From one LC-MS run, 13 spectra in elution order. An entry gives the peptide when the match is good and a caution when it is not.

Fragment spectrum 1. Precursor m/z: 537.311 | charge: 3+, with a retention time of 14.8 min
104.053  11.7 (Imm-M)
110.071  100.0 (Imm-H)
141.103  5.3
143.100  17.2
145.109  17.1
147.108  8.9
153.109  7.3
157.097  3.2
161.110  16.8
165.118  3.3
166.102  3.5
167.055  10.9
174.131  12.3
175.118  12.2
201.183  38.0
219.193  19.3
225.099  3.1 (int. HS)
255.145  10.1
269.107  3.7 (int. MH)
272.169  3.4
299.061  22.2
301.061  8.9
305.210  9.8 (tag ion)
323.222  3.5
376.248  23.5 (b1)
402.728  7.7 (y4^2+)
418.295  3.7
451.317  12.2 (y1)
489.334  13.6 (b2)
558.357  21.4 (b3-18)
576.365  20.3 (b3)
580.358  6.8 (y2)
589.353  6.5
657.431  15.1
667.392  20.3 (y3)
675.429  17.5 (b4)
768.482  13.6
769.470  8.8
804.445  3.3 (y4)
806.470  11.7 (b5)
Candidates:
* [iTRAQ8plex]-ALSVMHSEK[iTRAQ8plex] [very high, 99%]
From protein: Beta globin (Q8JH87); Order not shown by the fragments: none

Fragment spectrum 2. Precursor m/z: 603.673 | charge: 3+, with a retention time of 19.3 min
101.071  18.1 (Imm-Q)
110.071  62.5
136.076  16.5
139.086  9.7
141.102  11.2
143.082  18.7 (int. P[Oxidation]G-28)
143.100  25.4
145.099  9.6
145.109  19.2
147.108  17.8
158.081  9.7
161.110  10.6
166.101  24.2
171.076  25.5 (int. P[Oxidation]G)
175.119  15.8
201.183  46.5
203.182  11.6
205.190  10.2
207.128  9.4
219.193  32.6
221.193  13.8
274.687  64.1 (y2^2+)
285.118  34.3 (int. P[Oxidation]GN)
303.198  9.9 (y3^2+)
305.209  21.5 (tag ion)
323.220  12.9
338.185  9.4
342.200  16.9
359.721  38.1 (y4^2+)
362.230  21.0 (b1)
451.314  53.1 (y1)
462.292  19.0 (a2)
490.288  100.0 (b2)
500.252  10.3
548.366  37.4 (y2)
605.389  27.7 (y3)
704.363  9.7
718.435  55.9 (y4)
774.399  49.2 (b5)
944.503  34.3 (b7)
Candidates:
* [iTRAQ8plex]-GQP[Oxidation]GNIGFP[Oxidation]GPK[iTRAQ8plex] [moderate, 70%]

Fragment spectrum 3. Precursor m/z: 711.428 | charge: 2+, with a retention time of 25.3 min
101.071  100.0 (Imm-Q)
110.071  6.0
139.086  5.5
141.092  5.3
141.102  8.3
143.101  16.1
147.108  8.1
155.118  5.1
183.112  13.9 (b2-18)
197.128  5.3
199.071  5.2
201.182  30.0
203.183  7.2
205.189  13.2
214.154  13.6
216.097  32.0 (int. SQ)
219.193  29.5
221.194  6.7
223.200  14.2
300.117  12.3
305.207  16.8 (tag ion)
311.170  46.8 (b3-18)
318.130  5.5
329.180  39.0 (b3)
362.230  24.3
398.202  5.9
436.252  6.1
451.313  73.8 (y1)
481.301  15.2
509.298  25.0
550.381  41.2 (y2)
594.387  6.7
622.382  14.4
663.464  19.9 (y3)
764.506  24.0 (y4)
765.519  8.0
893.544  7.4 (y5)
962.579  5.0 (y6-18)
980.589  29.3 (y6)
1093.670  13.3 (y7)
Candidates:
* LSQLSETLVK[iTRAQ8plex] [very high, 99%]
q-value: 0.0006; From protein: GST omega 1 (A0A1X8VCG9); Order not shown by the fragments: L1-Q3

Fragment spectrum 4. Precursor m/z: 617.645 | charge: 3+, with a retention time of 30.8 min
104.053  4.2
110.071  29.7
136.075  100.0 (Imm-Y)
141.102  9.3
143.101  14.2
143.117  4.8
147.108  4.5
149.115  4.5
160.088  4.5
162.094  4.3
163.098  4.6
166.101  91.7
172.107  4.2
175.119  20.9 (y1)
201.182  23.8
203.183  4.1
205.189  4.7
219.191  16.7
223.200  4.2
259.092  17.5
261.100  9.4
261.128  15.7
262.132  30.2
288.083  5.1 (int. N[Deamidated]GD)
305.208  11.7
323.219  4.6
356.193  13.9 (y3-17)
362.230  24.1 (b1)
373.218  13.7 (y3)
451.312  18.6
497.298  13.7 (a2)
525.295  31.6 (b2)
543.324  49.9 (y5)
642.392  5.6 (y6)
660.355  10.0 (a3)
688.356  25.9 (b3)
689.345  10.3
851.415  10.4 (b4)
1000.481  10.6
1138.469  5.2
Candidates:
* [iTRAQ8plex]-GYYYN[Deamidated]GDAVGLPTR [high, 90%]
From protein: Ubiquitin-like modifier-activating enzyme ATG7 (A0A411F0M8); Order not shown by the fragments: N5-A8, G10-L11, P12-T13

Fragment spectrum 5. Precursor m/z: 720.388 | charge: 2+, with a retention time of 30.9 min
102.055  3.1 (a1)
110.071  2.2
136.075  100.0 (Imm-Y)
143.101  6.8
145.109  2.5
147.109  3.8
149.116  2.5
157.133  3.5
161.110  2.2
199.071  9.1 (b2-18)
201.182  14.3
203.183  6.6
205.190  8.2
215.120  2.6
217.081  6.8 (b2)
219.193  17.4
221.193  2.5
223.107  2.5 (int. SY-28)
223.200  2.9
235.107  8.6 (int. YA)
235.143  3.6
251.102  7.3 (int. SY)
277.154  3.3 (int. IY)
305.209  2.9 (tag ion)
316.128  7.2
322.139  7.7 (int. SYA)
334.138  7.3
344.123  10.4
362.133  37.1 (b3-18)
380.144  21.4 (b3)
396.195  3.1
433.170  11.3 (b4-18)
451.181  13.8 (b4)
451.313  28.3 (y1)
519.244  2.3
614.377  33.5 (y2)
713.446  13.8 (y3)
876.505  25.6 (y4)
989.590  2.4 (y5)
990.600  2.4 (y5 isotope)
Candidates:
* ESYAIYVYK[iTRAQ8plex] [very high, 99%]
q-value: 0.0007; From protein: Histone H2B (A0A0D5MCQ9); Order not shown by the fragments: E1-S2

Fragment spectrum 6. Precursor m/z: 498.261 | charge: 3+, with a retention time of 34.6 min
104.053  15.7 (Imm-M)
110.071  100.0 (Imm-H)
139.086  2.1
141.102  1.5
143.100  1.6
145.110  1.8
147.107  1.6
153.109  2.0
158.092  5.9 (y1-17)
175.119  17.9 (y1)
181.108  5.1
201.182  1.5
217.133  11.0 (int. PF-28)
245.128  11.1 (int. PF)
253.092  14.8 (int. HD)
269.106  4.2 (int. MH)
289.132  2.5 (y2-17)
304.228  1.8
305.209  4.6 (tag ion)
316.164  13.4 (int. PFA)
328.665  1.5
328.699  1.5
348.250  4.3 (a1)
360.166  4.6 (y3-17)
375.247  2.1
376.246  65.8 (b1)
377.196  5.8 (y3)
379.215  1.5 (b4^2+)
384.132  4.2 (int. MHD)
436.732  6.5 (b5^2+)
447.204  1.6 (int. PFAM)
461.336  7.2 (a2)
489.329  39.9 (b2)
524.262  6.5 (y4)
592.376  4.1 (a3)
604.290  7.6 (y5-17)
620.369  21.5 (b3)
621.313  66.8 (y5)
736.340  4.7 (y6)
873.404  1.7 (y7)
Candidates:
* [iTRAQ8plex]-AIMHDPFAMR [very high, 99%]
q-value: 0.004; From protein: phosphoenolpyruvate carboxykinase (GTP) (A0A499PP01); Order not shown by the fragments: A8-M9

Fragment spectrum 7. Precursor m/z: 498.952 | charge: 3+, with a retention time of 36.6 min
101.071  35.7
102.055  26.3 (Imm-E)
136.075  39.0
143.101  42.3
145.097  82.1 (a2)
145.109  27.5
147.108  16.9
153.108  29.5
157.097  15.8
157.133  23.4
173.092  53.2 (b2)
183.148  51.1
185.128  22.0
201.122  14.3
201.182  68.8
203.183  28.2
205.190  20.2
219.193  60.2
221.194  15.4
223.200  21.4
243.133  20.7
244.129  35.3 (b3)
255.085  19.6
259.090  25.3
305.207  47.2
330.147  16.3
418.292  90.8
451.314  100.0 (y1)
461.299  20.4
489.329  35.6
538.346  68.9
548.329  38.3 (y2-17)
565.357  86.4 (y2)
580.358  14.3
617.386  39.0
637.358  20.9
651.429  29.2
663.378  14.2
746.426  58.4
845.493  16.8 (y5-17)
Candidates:
* TAALEFSPLNK[iTRAQ8plex] [low, 60%]

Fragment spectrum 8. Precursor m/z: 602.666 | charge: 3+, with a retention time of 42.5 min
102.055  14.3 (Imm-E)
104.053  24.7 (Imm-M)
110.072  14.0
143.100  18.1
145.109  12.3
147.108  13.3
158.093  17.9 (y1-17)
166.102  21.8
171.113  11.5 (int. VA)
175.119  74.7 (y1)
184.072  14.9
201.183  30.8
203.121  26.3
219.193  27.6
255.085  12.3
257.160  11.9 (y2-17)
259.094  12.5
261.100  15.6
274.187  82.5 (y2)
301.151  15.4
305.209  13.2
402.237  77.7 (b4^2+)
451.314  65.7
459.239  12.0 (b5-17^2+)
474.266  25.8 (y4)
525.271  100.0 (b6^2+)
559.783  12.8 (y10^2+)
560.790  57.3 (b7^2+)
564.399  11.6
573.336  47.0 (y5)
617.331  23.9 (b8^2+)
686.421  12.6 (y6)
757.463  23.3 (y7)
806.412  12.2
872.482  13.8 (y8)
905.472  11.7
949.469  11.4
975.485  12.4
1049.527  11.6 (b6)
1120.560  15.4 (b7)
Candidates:
* [iTRAQ8plex]-RNLDMDAIVAEVR [very high, 99%]
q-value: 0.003; From protein: Keratin-like protein (C1KH73); Order not shown by the fragments: R1-L3, A10-E11

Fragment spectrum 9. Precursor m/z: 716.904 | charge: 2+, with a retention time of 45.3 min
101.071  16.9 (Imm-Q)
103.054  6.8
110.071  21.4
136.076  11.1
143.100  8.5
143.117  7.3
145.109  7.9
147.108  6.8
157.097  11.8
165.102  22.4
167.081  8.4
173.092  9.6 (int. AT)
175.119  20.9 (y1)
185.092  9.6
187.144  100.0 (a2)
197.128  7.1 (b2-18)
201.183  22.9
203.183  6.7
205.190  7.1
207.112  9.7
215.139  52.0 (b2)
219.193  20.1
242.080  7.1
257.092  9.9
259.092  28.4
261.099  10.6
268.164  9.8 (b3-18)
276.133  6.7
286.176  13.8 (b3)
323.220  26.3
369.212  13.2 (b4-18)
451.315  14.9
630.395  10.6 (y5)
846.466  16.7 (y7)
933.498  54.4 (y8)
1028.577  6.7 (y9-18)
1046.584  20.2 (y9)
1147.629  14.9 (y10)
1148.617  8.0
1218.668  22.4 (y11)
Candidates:
* TLATISSELQTIR [very high, 99%]
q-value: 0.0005; From protein: Putative pentraxin 3 variant a (PTX3a, A0A3T0QHT1); Order not shown by the fragments: T1-L2, S7-E8, L9-I12

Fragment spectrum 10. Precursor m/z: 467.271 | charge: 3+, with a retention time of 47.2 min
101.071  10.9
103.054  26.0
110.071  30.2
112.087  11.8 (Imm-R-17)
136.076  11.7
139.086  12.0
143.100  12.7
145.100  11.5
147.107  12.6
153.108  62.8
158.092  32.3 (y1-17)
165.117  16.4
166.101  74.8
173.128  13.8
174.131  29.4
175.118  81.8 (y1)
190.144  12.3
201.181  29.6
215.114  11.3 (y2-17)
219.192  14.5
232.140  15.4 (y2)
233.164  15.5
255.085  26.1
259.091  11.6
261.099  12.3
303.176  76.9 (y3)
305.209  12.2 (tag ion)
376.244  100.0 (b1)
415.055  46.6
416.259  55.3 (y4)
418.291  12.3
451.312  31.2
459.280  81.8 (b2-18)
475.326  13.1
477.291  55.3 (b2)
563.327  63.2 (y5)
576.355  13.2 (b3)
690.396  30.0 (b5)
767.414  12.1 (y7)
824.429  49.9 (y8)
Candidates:
* [iTRAQ8plex]-ATVGGFFLAGR [very high, 99%]
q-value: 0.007; From protein: Sodium/glucose cotransporter 1 (slc5a1, A0A6B7GTH4); Order not shown by the fragments: none

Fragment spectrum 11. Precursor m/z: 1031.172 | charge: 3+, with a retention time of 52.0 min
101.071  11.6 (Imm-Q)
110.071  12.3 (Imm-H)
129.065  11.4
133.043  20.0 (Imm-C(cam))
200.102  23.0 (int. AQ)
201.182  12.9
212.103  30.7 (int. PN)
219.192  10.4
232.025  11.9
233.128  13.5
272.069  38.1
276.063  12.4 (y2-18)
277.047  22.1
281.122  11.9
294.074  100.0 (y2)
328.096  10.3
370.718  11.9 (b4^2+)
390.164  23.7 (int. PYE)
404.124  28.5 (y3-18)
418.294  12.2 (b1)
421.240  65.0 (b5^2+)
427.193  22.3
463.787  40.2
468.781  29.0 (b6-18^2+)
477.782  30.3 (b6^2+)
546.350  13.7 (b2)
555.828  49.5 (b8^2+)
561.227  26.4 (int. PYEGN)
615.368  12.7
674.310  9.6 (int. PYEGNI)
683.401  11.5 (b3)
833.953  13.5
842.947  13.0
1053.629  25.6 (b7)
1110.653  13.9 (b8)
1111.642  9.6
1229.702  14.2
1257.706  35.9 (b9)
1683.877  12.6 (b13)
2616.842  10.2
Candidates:
* [iTRAQ8plex]-LQHGTIVGFPNSQPYEGNILEAQC[Carbamidomethyl]D [high, 90%]
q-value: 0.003; From protein: Glutamate dehydrogenase (GDH1b, A0A8K2AH81); Order not shown by the fragments: P10-Q13, P14-Q23, C24-D25

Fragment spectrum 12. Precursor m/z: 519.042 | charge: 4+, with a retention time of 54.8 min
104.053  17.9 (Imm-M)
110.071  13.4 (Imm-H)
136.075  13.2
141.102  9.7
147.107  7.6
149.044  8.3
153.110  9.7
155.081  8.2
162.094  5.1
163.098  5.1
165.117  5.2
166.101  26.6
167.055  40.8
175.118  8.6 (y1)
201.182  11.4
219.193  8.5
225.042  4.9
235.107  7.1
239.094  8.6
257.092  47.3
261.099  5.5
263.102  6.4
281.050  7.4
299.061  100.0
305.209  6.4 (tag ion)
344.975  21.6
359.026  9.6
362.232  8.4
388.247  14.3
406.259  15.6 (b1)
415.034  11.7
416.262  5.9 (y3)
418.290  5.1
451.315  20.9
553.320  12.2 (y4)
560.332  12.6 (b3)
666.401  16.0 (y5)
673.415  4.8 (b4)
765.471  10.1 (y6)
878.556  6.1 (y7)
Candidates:
* [iTRAQ8plex]-TPGLMEN[Deamidated]FLVIHQLR [moderate, 80%]
* [iTRAQ8plex]-TPGLMENFLVIHQLR with an M+1 precursor [very low, 10%]
Either deamidation, or the instrument picked a heavier isotope.
From protein: Fast skeletal myosin 10C-type S1 (B0FYX6)

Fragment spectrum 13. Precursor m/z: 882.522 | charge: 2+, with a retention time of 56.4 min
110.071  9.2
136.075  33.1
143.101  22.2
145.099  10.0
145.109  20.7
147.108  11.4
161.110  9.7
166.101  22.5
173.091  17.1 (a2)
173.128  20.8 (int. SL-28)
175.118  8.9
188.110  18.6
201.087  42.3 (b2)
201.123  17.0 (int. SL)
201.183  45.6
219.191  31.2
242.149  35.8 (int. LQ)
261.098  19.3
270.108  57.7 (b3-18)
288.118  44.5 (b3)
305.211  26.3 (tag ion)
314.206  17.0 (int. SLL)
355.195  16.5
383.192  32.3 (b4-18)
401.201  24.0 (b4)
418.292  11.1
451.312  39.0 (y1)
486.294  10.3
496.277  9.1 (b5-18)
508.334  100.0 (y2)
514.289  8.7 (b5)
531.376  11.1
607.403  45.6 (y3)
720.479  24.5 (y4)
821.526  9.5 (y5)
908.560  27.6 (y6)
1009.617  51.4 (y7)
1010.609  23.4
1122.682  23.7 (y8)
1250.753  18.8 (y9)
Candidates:
* AESLLQITSTLVGK[iTRAQ8plex] [very high, 99%]
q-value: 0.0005; From protein: Complement C3 (Q6UAQ6); Order not shown by the fragments: A1-E2

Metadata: Derived from Ctenopharyngodon idella. Grass carp were immunised with a targeted-epitope gene vaccine against Vibrio mimicus and the host proteome was compared with a control using iTRAQ labelling. The samples were the same as those used for RNA sequencing. Digestion was done with trypsin. Instrument | Q Exactive.